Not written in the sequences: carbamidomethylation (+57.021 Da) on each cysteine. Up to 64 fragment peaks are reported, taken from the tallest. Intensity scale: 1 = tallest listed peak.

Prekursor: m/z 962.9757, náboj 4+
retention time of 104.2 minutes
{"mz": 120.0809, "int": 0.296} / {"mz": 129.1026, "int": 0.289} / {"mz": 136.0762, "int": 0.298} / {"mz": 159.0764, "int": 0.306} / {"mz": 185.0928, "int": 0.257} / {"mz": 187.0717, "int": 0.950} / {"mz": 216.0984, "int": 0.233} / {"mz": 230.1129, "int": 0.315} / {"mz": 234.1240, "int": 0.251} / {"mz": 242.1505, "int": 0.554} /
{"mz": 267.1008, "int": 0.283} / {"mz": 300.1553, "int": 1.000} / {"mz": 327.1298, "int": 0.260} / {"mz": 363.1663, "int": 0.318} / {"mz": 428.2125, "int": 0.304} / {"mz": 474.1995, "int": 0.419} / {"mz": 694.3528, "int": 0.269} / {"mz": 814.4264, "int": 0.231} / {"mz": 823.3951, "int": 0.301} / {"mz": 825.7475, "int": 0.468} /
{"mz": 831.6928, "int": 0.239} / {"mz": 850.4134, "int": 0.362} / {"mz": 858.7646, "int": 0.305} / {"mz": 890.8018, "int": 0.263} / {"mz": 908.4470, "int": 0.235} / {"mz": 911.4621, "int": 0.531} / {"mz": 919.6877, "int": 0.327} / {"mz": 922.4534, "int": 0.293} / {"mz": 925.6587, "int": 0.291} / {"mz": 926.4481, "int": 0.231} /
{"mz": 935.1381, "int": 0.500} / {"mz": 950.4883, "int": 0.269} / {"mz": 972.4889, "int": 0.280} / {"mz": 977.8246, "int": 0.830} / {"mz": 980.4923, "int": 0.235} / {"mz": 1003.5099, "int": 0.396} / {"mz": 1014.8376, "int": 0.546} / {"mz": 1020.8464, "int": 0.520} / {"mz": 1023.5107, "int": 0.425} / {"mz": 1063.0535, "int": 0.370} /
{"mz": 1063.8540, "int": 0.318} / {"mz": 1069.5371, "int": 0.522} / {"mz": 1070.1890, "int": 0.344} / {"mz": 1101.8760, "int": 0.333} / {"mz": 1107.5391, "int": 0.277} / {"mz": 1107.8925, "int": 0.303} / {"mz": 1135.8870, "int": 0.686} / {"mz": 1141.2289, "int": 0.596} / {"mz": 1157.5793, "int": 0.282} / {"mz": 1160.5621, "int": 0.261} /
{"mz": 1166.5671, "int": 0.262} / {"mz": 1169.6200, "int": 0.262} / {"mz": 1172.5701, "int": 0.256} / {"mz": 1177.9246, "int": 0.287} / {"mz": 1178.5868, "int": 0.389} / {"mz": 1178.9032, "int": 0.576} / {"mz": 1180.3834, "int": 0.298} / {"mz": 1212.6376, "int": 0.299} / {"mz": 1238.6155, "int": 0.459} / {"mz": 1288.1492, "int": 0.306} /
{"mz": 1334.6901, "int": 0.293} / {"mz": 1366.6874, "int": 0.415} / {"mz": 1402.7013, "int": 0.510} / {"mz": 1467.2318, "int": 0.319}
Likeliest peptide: DAIQTNFQQASAVGSSSRAQQALSELHTVEKAVEM(+15.99)T, 90%
PTMs: oxidation on M35
Molecular formula: C160H262N48O60S
Calculated mass: 3847.8647 Da
Cleavages seen: 17 of 35
Neutral mass: 3847.874 Da
Residues the ladder does not order: D1-A2, F7-Q8, S11-A12, G14-S24, E25-L26, K31-E34, M35-T36
Peaks accounted for:
267.1008: y2 +M(+15.99)T
694.3528: y6
823.3951: y7 +E
922.4534: y8 +V
1023.5107: y9 +T
1160.5621: y10 +H
1402.7013: y12 +EL
825.7475: y23^3
858.7646: y24^3 +V
1366.6874: y26^2 +SA
911.4621: y26^3
935.1381: y27^3 +A
977.8246: y28^3 +Q
1069.5371: y30^3 +FQ
1107.5391: y31^3 +N
1141.2289: y32^3 +T
187.0717: b2 +DA
300.1553: b3 +I
428.2125: b4 +Q
1157.5793: y21-17^2
1334.6901: y26-64^2
159.0764: a2
216.0984: int. TN
230.1129: int. QT
242.1505: int. IQ
363.1663: int. TNF
120.0809: immonium F

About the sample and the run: Digestion protease: Asp-N. The peptide ions were fragmented by HCD; the mass spectrometer was Orbitrap Exploris 480.